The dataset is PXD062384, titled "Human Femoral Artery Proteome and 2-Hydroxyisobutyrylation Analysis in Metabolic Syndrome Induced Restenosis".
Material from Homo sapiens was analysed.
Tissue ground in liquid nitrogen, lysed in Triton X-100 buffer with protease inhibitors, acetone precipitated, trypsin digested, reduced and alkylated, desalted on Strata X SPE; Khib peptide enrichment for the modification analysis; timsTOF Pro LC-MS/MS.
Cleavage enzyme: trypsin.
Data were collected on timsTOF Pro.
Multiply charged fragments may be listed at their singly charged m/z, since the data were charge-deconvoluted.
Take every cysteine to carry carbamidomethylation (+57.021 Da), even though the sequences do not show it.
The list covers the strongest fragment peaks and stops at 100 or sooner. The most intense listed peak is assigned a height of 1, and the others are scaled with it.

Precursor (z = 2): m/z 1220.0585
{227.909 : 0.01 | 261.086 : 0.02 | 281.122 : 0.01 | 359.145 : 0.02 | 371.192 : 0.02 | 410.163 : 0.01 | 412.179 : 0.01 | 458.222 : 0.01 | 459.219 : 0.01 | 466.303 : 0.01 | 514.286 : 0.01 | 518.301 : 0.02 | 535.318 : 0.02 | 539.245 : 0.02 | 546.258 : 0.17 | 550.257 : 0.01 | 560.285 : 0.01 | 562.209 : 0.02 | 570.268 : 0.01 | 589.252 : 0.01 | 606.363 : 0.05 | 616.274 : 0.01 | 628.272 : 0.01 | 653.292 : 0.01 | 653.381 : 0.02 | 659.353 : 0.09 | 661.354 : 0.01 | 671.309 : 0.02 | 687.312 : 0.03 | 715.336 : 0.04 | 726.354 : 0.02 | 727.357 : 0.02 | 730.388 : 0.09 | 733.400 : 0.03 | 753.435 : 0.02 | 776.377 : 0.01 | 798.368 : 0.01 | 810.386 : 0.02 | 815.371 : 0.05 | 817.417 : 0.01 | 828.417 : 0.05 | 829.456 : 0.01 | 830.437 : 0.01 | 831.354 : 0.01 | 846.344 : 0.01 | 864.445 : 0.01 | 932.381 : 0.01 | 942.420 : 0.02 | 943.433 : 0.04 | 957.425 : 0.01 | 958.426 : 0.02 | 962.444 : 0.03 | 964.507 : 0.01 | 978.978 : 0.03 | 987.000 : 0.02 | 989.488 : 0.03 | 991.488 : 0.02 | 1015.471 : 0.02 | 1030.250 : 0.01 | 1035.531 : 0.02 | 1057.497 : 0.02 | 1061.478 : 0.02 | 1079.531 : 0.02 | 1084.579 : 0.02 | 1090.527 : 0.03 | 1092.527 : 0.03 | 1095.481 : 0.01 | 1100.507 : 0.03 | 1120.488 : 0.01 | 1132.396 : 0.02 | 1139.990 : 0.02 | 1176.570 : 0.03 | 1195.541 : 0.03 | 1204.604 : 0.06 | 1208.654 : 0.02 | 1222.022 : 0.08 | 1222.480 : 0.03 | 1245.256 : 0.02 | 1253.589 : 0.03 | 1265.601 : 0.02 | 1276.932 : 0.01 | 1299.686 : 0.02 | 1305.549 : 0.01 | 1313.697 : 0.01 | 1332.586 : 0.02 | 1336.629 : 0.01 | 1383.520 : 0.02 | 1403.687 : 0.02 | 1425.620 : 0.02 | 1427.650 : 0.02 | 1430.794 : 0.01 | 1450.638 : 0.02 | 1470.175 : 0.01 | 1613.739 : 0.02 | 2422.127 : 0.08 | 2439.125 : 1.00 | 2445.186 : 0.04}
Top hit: IQETQDLDAGDYTCVAINEAGR (99%)
Chemical formula: C100H159N29O40S
Precursor error: +0.2 ppm
Organism: Homo sapiens
Observed mass: 2438.102 Da
Annotated peaks:
b3 371.19
y5 546.26
y6 659.35
b6 715.34
y7 730.39
b7-H2O 810.39
b7 828.42
y8 829.46
b8 943.43
y9 989.49
y10 1090.53
y11 1253.59
y13 1425.62
b13 1450.64
parent 2439.13